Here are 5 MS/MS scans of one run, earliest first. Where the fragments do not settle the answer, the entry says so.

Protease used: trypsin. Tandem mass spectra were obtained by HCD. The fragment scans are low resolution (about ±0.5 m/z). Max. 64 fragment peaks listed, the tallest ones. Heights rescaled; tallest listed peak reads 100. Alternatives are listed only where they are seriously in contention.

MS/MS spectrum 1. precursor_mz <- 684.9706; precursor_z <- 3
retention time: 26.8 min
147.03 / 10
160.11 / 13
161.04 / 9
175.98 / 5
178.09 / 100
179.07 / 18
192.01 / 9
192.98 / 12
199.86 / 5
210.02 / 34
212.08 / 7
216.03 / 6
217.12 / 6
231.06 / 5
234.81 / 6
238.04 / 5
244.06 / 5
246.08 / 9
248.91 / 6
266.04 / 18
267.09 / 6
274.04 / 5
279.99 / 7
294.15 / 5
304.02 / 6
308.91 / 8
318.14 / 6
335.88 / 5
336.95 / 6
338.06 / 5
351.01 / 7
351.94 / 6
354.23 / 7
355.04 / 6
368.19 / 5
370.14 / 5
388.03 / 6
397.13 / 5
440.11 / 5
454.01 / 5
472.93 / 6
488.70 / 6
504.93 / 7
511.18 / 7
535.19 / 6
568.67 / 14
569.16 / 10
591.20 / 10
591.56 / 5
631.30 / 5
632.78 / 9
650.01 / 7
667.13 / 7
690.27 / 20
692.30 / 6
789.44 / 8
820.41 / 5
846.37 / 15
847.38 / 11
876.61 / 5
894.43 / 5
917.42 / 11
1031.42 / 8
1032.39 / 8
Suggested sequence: AH(+57.02)IC(+57.02)SHEEDAGVVC(+57.02)AGQR (confidence 35%); (+57.02)-AHIC(+57.02)SHEEDAGVVC(+57.02)AGQR (confidence 35%)
Measured neutral mass: 2051.890 Da
Peak identities for the first candidate:
147.03 / 10 n/a
160.11 / 13 n/a
161.04 / 9 n/a
175.98 / 5 n/a
178.09 / 100 n/a
179.07 / 18 n/a
192.01 / 9 n/a
192.98 / 12 n/a
199.86 / 5 n/a
210.02 / 34 n/a
212.08 / 7 n/a
216.03 / 6 y4²⁺
217.12 / 6 n/a
231.06 / 5 n/a
234.81 / 6 n/a
238.04 / 5 a2
244.06 / 5 n/a
246.08 / 9 n/a
248.91 / 6 n/a
266.04 / 18 b2
267.09 / 6 n/a
274.04 / 5 n/a
279.99 / 7 n/a
294.15 / 5 n/a
304.02 / 6 n/a
308.91 / 8 n/a
318.14 / 6 n/a
335.88 / 5 n/a
336.95 / 6 n/a
338.06 / 5 n/a
351.01 / 7 n/a
351.94 / 6 n/a
354.23 / 7 n/a
355.04 / 6 n/a
368.19 / 5 n/a
370.14 / 5 n/a
388.03 / 6 n/a
397.13 / 5 n/a
440.11 / 5 n/a
454.01 / 5 n/a
472.93 / 6 n/a
488.70 / 6 n/a
504.93 / 7 n/a
511.18 / 7 n/a
535.19 / 6 n/a
568.67 / 14 b9²⁺
569.16 / 10 n/a
591.20 / 10 y5
591.56 / 5 n/a
631.30 / 5 n/a
632.78 / 9 b11²⁺
650.01 / 7 n/a
667.13 / 7 n/a
690.27 / 20 y6
692.30 / 6 n/a
789.44 / 8 y7
820.41 / 5 n/a
846.37 / 15 y8
847.38 / 11 n/a
876.61 / 5 n/a
894.43 / 5 y16²⁺
917.42 / 11 y9
1031.42 / 8 n/a
1032.39 / 8 n/a

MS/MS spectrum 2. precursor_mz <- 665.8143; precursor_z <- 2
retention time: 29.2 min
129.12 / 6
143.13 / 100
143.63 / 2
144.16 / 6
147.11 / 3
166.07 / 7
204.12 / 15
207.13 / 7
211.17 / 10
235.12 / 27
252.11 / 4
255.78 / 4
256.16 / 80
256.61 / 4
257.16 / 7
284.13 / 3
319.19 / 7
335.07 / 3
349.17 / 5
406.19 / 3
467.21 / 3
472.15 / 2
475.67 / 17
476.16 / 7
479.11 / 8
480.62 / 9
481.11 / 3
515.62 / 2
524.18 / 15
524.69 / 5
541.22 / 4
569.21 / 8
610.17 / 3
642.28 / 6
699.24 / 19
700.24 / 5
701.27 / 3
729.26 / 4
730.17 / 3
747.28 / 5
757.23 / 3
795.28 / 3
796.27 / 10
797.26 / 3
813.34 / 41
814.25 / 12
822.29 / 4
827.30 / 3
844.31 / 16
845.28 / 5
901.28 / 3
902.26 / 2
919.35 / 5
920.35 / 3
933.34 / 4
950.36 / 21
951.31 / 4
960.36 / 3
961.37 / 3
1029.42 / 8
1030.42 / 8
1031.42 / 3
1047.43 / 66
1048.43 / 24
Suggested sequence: (+57.02)-LIPHNGYC(+57.02)DGK (confidence 70%)
Measured neutral mass: 1329.614 Da
Peak identities:
129.12 / 6 y1-H2O
143.13 / 100 a1
143.63 / 2 n/a
144.16 / 6 n/a
147.11 / 3 y1
166.07 / 7 n/a
204.12 / 15 y2
207.13 / 7 n/a
211.17 / 10 n/a
235.12 / 27 n/a
252.11 / 4 n/a
255.78 / 4 n/a
256.16 / 80 a2
256.61 / 4 n/a
257.16 / 7 n/a
284.13 / 3 b2
319.19 / 7 y3
335.07 / 3 n/a
349.17 / 5 n/a
406.19 / 3 n/a
467.21 / 3 n/a
472.15 / 2 n/a
475.67 / 17 y8²⁺
476.16 / 7 n/a
479.11 / 8 y4
480.62 / 9 n/a
481.11 / 3 n/a
515.62 / 2 n/a
524.18 / 15 y9²⁺
524.69 / 5 n/a
541.22 / 4 n/a
569.21 / 8 n/a
610.17 / 3 n/a
642.28 / 6 y5
699.24 / 19 y6
700.24 / 5 y6+i
701.27 / 3 n/a
729.26 / 4 n/a
730.17 / 3 n/a
747.28 / 5 n/a
757.23 / 3 n/a
795.28 / 3 y7-H2O
796.27 / 10 y7-NH3
797.26 / 3 y7-NH3+i
813.34 / 41 y7
814.25 / 12 y7+i
822.29 / 4 n/a
827.30 / 3 n/a
844.31 / 16 n/a
845.28 / 5 n/a
901.28 / 3 n/a
902.26 / 2 n/a
919.35 / 5 n/a
920.35 / 3 n/a
933.34 / 4 y8-NH3
950.36 / 21 y8
951.31 / 4 y8+i
960.36 / 3 n/a
961.37 / 3 n/a
1029.42 / 8 y9-H2O
1030.42 / 8 n/a
1031.42 / 3 n/a
1047.43 / 66 y9
1048.43 / 24 y9+i

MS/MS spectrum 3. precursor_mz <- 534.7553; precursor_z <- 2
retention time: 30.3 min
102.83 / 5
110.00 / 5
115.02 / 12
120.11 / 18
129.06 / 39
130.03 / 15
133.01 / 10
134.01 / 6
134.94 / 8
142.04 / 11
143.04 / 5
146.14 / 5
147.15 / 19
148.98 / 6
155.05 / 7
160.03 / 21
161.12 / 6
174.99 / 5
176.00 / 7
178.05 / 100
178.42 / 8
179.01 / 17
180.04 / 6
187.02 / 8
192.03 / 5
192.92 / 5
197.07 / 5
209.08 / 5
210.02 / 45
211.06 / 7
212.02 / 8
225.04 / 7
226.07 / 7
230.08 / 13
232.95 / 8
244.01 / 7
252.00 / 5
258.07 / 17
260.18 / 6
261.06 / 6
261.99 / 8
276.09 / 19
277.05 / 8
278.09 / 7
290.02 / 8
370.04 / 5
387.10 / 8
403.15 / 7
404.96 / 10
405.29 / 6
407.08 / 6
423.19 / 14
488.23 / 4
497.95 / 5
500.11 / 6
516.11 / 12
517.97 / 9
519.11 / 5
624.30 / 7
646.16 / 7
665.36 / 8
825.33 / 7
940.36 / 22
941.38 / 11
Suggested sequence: KN(+0.98)C(+57.02)ELFEK (confidence 99%)
Measured neutral mass: 1067.496 Da
Order not shown by the fragments: E4-L5
Peak identities:
102.83 / 5 n/a
110.00 / 5 n/a
115.02 / 12 n/a
120.11 / 18 immonium F
129.06 / 39 y1-H2O
130.03 / 15 n/a
133.01 / 10 n/a
134.01 / 6 n/a
134.94 / 8 n/a
142.04 / 11 n/a
143.04 / 5 n/a
146.14 / 5 n/a
147.15 / 19 y1
148.98 / 6 n/a
155.05 / 7 n/a
160.03 / 21 n/a
161.12 / 6 n/a
174.99 / 5 n/a
176.00 / 7 n/a
178.05 / 100 n/a
178.42 / 8 n/a
179.01 / 17 n/a
180.04 / 6 n/a
187.02 / 8 n/a
192.03 / 5 n/a
192.92 / 5 n/a
197.07 / 5 n/a
209.08 / 5 n/a
210.02 / 45 n/a
211.06 / 7 n/a
212.02 / 8 n/a
225.04 / 7 n/a
226.07 / 7 b2-H2O
230.08 / 13 n/a
232.95 / 8 n/a
244.01 / 7 b2
252.00 / 5 n/a
258.07 / 17 y2-H2O
260.18 / 6 n/a
261.06 / 6 n/a
261.99 / 8 n/a
276.09 / 19 y2
277.05 / 8 n/a
278.09 / 7 n/a
290.02 / 8 n/a
370.04 / 5 n/a
387.10 / 8 b3-NH3
403.15 / 7 n/a
404.96 / 10 n/a
405.29 / 6 n/a
407.08 / 6 n/a
423.19 / 14 y3
488.23 / 4 n/a
497.95 / 5 n/a
500.11 / 6 n/a
516.11 / 12 b4-NH3
517.97 / 9 n/a
519.11 / 5 n/a
624.30 / 7 n/a
646.16 / 7 b5
665.36 / 8 y5
825.33 / 7 y6
940.36 / 22 y7
941.38 / 11 y7+i

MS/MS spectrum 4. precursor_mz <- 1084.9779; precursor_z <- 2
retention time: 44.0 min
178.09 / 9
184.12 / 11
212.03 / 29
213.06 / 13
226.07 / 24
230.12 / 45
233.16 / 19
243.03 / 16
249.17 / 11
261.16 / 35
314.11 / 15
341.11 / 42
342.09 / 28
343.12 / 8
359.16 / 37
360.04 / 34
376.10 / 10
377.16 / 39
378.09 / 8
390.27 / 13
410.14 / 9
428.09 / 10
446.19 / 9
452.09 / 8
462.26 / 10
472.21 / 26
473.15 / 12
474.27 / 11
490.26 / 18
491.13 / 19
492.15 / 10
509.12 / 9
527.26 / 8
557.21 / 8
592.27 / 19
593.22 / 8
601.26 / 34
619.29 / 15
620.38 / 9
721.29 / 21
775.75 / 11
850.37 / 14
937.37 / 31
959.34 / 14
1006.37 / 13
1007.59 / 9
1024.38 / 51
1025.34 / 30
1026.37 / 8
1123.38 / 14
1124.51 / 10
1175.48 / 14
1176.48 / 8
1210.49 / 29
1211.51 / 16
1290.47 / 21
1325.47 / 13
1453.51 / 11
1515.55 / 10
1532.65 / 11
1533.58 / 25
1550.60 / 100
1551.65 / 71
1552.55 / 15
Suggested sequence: QTFLEPQN(+0.98)SVSSEETDDNK (confidence 95%)
Measured neutral mass: 2167.941 Da
Order not shown by the fragments: Q1-T2, N18-K19
Peak identities:
178.09 / 9 n/a
184.12 / 11 n/a
212.03 / 29 b2-H2O
213.06 / 13 n/a
226.07 / 24 n/a
230.12 / 45 b2
233.16 / 19 n/a
243.03 / 16 n/a
249.17 / 11 n/a
261.16 / 35 y2
314.11 / 15 n/a
341.11 / 42 n/a
342.09 / 28 n/a
343.12 / 8 n/a
359.16 / 37 b3-H2O
360.04 / 34 n/a
376.10 / 10 y3
377.16 / 39 b3
378.09 / 8 b3+i
390.27 / 13 n/a
410.14 / 9 n/a
428.09 / 10 n/a
446.19 / 9 n/a
452.09 / 8 n/a
462.26 / 10 a4
472.21 / 26 b4-H2O
473.15 / 12 n/a
474.27 / 11 n/a
490.26 / 18 b4
491.13 / 19 y4
492.15 / 10 n/a
509.12 / 9 n/a
527.26 / 8 n/a
557.21 / 8 n/a
592.27 / 19 y5
593.22 / 8 y5+i
601.26 / 34 b5-H2O
619.29 / 15 b5
620.38 / 9 n/a
721.29 / 21 y6
775.75 / 11 y14²⁺
850.37 / 14 y7
937.37 / 31 y8
959.34 / 14 b8
1006.37 / 13 y9-H2O
1007.59 / 9 n/a
1024.38 / 51 y9
1025.34 / 30 y9+i
1026.37 / 8 n/a
1123.38 / 14 y10
1124.51 / 10 y10+i
1175.48 / 14 n/a
1176.48 / 8 n/a
1210.49 / 29 y11
1211.51 / 16 y11+i
1290.47 / 21 n/a
1325.47 / 13 y12
1453.51 / 11 y13
1515.55 / 10 n/a
1532.65 / 11 y14-H2O
1533.58 / 25 y14-NH3
1550.60 / 100 y14
1551.65 / 71 y14+i
1552.55 / 15 n/a

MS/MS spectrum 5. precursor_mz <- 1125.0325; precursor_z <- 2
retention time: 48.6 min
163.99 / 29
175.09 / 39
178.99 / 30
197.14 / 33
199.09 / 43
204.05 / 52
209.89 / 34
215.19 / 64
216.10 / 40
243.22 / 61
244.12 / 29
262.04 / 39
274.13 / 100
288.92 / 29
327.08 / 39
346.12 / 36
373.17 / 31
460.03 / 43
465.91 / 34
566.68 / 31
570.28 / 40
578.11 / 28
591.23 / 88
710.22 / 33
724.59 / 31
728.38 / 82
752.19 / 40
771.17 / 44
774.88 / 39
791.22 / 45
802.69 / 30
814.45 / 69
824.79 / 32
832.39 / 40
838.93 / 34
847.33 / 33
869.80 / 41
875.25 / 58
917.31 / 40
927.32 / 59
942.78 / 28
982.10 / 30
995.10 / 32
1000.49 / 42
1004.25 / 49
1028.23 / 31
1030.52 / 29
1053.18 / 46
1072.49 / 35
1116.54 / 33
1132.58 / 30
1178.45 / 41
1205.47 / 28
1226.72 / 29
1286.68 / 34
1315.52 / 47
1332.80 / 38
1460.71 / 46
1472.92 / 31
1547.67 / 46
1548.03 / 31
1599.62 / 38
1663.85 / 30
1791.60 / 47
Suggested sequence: IESQEN(+0.98)SKLSQEFHSLEDK (confidence 70%); IESQ(+0.98)ENSKLSQEFHSLEDK (confidence 20%)
Measured neutral mass: 2248.050 Da
Peak identities for the first candidate:
163.99 / 29 n/a
175.09 / 39 n/a
178.99 / 30 n/a
197.14 / 33 n/a
199.09 / 43 n/a
204.05 / 52 n/a
209.89 / 34 n/a
215.19 / 64 a2
216.10 / 40 n/a
243.22 / 61 b2
244.12 / 29 n/a
262.04 / 39 y2
274.13 / 100 n/a
288.92 / 29 n/a
327.08 / 39 n/a
346.12 / 36 n/a
373.17 / 31 n/a
460.03 / 43 n/a
465.91 / 34 n/a
566.68 / 31 y9²⁺
570.28 / 40 n/a
578.11 / 28 n/a
591.23 / 88 y5
710.22 / 33 n/a
724.59 / 31 n/a
728.38 / 82 y6
752.19 / 40 n/a
771.17 / 44 b7-H2O
774.88 / 39 n/a
791.22 / 45 n/a
802.69 / 30 n/a
814.45 / 69 n/a
824.79 / 32 n/a
832.39 / 40 n/a
838.93 / 34 n/a
847.33 / 33 n/a
869.80 / 41 n/a
875.25 / 58 y7
917.31 / 40 b8
927.32 / 59 n/a
942.78 / 28 n/a
982.10 / 30 n/a
995.10 / 32 n/a
1000.49 / 42 n/a
1004.25 / 49 y8
1028.23 / 31 n/a
1030.52 / 29 b9
1053.18 / 46 n/a
1072.49 / 35 n/a
1116.54 / 33 n/a
1132.58 / 30 y9
1178.45 / 41 n/a
1205.47 / 28 n/a
1226.72 / 29 n/a
1286.68 / 34 n/a
1315.52 / 47 n/a
1332.80 / 38 y11
1460.71 / 46 y12
1472.92 / 31 n/a
1547.67 / 46 y13
1548.03 / 31 n/a
1599.62 / 38 n/a
1663.85 / 30 n/a
1791.60 / 47 y15